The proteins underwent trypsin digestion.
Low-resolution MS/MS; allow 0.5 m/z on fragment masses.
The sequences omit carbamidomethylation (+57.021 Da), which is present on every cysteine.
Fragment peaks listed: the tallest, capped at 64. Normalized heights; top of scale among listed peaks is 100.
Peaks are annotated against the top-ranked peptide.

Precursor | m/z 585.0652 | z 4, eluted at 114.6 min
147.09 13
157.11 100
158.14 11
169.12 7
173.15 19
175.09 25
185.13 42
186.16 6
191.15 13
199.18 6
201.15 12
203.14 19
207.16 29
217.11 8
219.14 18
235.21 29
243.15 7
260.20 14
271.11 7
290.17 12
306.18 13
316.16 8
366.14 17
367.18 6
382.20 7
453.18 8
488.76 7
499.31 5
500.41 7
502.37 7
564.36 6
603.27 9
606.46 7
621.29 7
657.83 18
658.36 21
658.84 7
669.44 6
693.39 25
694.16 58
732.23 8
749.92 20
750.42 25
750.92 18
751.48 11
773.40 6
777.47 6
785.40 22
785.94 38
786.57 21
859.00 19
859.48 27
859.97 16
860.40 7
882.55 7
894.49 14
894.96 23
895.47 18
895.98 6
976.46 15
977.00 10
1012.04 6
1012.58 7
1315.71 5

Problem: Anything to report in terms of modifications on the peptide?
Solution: None.

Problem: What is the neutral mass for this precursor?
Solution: Neutral mass: 2336.232 Da; formula: (m/z − 1.00728) × 4.

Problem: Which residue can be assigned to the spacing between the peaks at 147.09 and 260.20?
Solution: Peak-to-peak difference 113.11; matches leucine or isoleucine (L/I), residue mass 113.08.

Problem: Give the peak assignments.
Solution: 157.11 a2; 185.13 b2; 693.39 y12++; 894.96 y16++; 785.40 y14++; 749.92 y13++; 859.00 y15++; 657.83 y11++; 976.46 y17++; 260.20 y2; 147.09 y1; 603.27 b6-H2O; 316.16 b3; 243.15 y2-NH3; 500.41 y13+++; 621.29 b6; 502.37 y4; 773.40 y6

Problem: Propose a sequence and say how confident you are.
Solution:
1. ALMAYAFALAGNQNKRDEILK: very likely
2. ALMAYAFALAGNQDKRNEILK: long shot